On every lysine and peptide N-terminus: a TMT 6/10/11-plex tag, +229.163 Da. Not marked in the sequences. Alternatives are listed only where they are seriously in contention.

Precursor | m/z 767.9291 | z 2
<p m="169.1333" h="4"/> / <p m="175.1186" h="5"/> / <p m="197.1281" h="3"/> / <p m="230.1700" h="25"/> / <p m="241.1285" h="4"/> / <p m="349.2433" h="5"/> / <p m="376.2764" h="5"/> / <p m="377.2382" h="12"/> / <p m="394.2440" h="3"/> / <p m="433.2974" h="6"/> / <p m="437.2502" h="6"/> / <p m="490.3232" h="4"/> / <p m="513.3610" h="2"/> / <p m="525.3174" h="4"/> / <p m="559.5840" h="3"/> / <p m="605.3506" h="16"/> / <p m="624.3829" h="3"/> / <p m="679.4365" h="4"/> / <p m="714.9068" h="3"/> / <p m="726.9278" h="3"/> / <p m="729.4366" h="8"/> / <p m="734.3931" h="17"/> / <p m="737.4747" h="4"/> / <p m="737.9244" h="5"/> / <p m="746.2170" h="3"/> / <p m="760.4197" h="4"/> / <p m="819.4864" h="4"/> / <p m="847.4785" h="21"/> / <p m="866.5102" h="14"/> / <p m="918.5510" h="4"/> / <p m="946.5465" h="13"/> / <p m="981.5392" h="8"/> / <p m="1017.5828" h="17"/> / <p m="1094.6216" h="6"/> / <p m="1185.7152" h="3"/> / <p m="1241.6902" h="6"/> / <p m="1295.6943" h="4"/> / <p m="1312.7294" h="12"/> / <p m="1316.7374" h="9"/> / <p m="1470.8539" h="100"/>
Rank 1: FLDEIVAPVM(ox)R
Confidence: 0.99
Modifications: oxidation on M10; Formula: C67[13C]4H116N15[15N]O19S; Theoretical neutral mass: 1533.8428 Da; Error: +0.6 ppm; Intensity explained: 47%; Source protein: Prenylcysteine oxidase 1 (PCYOX1, A0A8C0QQV5); Residues: 212-222; Species: Canis lupus; Observed mass: 1533.844 Da
Peak labels:
230.17  intact tag
847.48  b5
734.39  b4
1017.58  b7
605.35  b3
866.51  y8-CH4SO
946.55  b6
377.24  b1
981.54  y9-CH4SO
1094.62  y10-CH4SO
175.12  y1
349.24  a1
525.32  y5-CH4SO
918.55  a6
490.32  b2
819.49  a5
624.38  y6-CH4SO

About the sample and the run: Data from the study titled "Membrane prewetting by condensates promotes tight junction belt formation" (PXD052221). Species: Canis lupus familiaris. Experimental condition: strain: MDCK-II. Enzymatic digestion was performed using trypsin. Acquisition was done on Orbitrap Fusion Lumos.